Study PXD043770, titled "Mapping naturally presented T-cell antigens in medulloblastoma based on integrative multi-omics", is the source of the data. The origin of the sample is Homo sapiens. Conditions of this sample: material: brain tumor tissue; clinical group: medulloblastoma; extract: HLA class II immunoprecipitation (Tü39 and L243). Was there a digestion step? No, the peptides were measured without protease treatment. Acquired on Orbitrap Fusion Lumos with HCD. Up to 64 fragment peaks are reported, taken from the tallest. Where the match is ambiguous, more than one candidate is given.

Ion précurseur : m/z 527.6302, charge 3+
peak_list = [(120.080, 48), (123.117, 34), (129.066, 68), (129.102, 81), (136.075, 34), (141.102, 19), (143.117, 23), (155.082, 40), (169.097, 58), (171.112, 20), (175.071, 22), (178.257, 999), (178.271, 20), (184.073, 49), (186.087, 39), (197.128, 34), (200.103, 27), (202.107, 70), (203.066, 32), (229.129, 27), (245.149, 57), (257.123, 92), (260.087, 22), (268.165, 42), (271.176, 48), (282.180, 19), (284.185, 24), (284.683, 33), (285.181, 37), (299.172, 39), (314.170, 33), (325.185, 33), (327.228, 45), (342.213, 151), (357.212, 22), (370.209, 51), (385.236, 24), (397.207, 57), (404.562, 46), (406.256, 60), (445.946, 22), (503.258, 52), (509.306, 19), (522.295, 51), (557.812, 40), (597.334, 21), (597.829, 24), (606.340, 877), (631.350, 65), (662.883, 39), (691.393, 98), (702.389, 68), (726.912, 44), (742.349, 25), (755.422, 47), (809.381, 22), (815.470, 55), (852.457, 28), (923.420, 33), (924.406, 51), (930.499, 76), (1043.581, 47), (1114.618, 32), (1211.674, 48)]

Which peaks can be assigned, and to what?
  606.340 y11 2+
  342.213 a5
  691.393 y13 2+
  257.123 b4
  930.499 y8
  702.389 y6
  129.066 b2
  631.350 y5
  169.097 internal-PA
  397.207 internal-PALD
  815.470 y7
  503.258 y4
  522.295 y9 2+
  370.209 b5
  271.176 internal-AKA
  1211.674 y11
  1043.581 y9
  755.422 y15 2+
  726.912 y14 2+
  268.165 internal-GLP
  557.812 y10 2+
  299.172 internal-GAGL
  662.883 y12 2+
  186.087 internal-GAG
  1114.618 y10
  200.103 b3
  229.129 a4
  597.829 y11-NH3 2+
  143.117 internal-GL-CO
  597.334 y11-H2O 2+
  171.112 internal-GL
  141.102 internal-PA-CO
  282.180 internal-LPA

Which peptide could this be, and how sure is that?
AGAGLPALDLAKAQRE
How sure: 0.99

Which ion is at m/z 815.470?
The ion y7 gives the peak at m/z 815.470; it corresponds to the last 7 residues (LAKAQRE), charge 1+.